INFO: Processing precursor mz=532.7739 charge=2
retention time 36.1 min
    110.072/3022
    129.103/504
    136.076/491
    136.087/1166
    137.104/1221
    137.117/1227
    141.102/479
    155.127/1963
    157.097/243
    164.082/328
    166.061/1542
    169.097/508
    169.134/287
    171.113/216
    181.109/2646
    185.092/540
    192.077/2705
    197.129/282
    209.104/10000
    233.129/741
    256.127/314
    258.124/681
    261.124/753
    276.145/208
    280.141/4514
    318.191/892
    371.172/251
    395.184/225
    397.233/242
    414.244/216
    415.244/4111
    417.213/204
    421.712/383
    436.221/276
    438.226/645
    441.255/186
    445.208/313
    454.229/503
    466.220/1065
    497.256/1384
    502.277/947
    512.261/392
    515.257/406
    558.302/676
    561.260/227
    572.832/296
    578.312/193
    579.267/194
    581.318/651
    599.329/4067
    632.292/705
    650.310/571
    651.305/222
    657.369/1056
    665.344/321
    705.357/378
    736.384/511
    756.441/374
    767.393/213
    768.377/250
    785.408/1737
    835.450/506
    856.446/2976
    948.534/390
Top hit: AHAWPSPYK(+8)
Match confidence: 0.99
PTMs: a heavy SILAC label on K9; Elemental formula: C45[13C]6H69N11[15N]2O12; Precursor error: +0.2 ppm; Share of listed intensity explained: 73%; Cleavages seen: 8 of 8; Protein: Retinoic acid-induced protein 3 (GPRC5A, Q8NFJ5); Position in protein: 340-348; Taxon: Homo sapiens; Measured neutral mass: 1063.533 Da; Residues whose order the peaks leave open: none
Peak labels:
    110.072/3022 [immonium H]
    129.103/504 [unknown]
    136.076/491 [immonium Y]
    136.087/1166 [unknown]
    137.104/1221 [unknown]
    137.117/1227 [y1-H2O]
    141.102/479 [unknown]
    155.127/1963 [y1]
    157.097/243 [internal PS-CO]
    164.082/328 [unknown]
    166.061/1542 [unknown]
    169.097/508 [unknown]
    169.134/287 [unknown]
    171.113/216 [unknown]
    181.109/2646 [a2]
    185.092/540 [internal PS]
    192.077/2705 [unknown]
    197.129/282 [unknown]
    209.104/10000 [b2]
    233.129/741 [internal PY-CO]
    256.127/314 [unknown]
    258.124/681 [internal AW]
    261.124/753 [internal PY]
    276.145/208 [unknown]
    280.141/4514 [b3]
    318.191/892 [y2]
    371.172/251 [internal WPS]
    395.184/225 [internal HAW]
    397.233/242 [y3-H2O]
    414.244/216 [unknown]
    415.244/4111 [y3]
    417.213/204 [unknown]
    421.712/383 [unknown]
    436.221/276 [unknown]
    438.226/645 [a4]
    441.255/186 [unknown]
    445.208/313 [internal PSPY]
    454.229/503 [unknown]
    466.220/1065 [b4]
    497.256/1384 [y8²⁺]
    502.277/947 [y4]
    512.261/392 [unknown]
    515.257/406 [unknown]
    558.302/676 [unknown]
    561.260/227 [unknown]
    572.832/296 [unknown]
    578.312/193 [unknown]
    579.267/194 [unknown]
    581.318/651 [y5-H2O]
    599.329/4067 [y5]
    632.292/705 [b6-H2O]
    650.310/571 [b6]
    651.305/222 [unknown]
    657.369/1056 [unknown]
    665.344/321 [unknown]
    705.357/378 [unknown]
    736.384/511 [unknown]
    756.441/374 [unknown]
    767.393/213 [y6-H2O]
    768.377/250 [y6-NH3]
    785.408/1737 [y6]
    835.450/506 [unknown]
    856.446/2976 [y7]
    948.534/390 [unknown]

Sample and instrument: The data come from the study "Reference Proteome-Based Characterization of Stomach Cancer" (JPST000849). Species sampled: Homo sapiens. Recorded for this sample: strain: SNU-1; material: cells; health: stomach cancer; fraction: fraction 7. Cleavage enzyme: trypsin. Peptides were fragmented with HCD and the spectra were recorded on Q Exactive.